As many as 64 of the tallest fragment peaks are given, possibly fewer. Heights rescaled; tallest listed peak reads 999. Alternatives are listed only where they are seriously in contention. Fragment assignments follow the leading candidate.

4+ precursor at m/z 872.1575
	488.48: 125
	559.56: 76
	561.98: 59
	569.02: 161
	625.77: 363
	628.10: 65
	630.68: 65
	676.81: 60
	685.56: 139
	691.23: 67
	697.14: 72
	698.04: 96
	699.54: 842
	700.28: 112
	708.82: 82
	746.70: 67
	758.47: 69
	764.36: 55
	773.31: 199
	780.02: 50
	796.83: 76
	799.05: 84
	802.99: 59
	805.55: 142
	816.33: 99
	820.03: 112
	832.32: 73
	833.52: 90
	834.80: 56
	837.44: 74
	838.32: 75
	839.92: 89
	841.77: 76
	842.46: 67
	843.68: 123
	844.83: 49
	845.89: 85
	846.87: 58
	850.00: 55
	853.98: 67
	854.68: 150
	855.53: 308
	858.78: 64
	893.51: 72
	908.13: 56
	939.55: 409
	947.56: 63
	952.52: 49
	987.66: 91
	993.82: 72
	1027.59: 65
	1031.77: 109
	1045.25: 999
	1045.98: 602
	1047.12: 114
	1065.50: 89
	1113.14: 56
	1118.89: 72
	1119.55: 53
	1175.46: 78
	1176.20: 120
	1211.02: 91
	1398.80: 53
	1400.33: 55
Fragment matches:
y6 764.36
y7 +E 893.51
y18(2+) 1045.25
y20(2+) +NF 1175.46
y21(2+) +A 1211.02
b9 1065.50
b10(2+) +A 569.02
b11(2+) +N 625.77
b12(2+) +F 699.54
b14(2+) +PD 805.55
b15(2+) +P 853.98
y17-H2O(2+) 987.66
b10-NH3 1119.55
Suggested sequence: TVHHM(ox)QDEAANFPDPADRASQEEEFSLELR
P(correct): 90%
Mods: oxidation on M5
Calculated monoisotopic mass: 3484.5590 Da
Error: +12.0 ppm
Explained intensity: 37%
Backbone bonds with an ion: 8 of 29
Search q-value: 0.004
Stretches of unproven order: T1-A9, P13-D14, A16-E23, F25-R30

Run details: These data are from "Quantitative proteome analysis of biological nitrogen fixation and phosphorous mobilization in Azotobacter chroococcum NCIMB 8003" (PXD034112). Conditions of this sample: organism: Azotobacter chroococcum; strain: NCIMB 8003; material: cells. Enzyme: trypsin. Peptides were fragmented with CID and the spectra were recorded on Orbitrap Fusion. Fragments were measured at unit resolution, so match them within 0.5 m/z.